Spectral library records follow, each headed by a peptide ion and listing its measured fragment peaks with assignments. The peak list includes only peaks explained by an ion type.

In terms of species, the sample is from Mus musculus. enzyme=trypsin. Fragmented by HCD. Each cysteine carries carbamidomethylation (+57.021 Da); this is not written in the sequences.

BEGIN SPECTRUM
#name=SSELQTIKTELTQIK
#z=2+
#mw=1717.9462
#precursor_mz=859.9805
M/Z|Height|assignment
101.072|32|imm(Q)
102.055|33|imm(E)
129.102|63|y1-H2O
130.086|32|y1-NH3
147.077|9|a2
147.113|52|y1
157.061|42|b2-H2O
175.072|35|b2
197.128|17|internal-TI-H2O
212.103|19|internal-QT-H2O
215.139|13|internal-TI
230.113|22|internal-QT
242.150|21|internal-LQ
242.186|8|y2-H2O
243.134|18|internal-EL
260.197|41|y2
286.103|100|b3-H2O
304.114|86|b3
325.187|17|internal-LQT-H2O
343.198|17|internal-LQT
371.228|16|y3-NH3
389.203|15|a4
399.187|13|b4-H2O
417.198|36|b4
489.302|21|y4
602.385|14|y5
628.291|17|b6-H2O
814.469|29|y7-H2O
832.478|26|y7
960.572|36|y8
1073.651|20|y9
1174.700|18|y10
END SPECTRUM
How sure: 0.99

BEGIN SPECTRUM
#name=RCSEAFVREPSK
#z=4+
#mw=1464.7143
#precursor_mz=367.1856
M/Z|Height|assignment
102.055|24|imm(E)
112.087|12|imm(R-NH3)
120.081|75|imm(F)
129.102|100|y1-H2O
130.086|46|y1-NH3
147.113|63|y1
234.145|9|y2
317.139|19|b2
331.197|11|y3
358.208|10|y6++
376.176|22|a3
386.160|11|b3-H2O
404.171|25|b3
431.743|16|y7++
505.219|13|a4
532.287|9|internal-FVRE
533.214|19|b4
616.344|9|y5
715.411|13|y6
END SPECTRUM
How sure: 0.99